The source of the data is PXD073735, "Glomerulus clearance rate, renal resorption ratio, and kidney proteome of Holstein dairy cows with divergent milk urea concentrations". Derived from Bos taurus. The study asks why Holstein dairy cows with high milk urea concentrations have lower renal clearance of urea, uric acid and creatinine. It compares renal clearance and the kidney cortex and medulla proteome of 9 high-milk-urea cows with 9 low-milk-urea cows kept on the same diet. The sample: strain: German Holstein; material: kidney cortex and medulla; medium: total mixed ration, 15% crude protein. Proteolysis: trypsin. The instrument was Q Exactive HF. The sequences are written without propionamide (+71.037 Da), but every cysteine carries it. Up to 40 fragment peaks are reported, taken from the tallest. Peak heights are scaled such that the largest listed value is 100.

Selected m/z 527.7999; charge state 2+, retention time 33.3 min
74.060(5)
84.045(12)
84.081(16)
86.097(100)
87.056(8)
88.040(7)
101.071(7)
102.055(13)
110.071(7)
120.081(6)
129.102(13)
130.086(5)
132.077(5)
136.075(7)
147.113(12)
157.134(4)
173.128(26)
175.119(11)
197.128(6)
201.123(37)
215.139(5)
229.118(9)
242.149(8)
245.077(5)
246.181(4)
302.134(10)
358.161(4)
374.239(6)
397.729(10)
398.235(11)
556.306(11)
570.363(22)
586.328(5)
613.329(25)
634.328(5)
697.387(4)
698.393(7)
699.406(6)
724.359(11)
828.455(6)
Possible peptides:
  SLIQGPPGTGK | 80%
  other | 20%
Precursor neutral mass: 1053.585 Da
Fragment annotation:
74.06 → imm T
84.05 → imm Q-NH3
84.08 → imm K-NH3
86.10 → imm L/I
101.07 → imm Q
129.10 → y1-H2O
130.09 → y1-NH3
147.11 → y1
173.13 → a2
201.12 → b2
242.15 → internal-IQ
556.31 → y6
613.33 → y7
724.36 → y8-NH3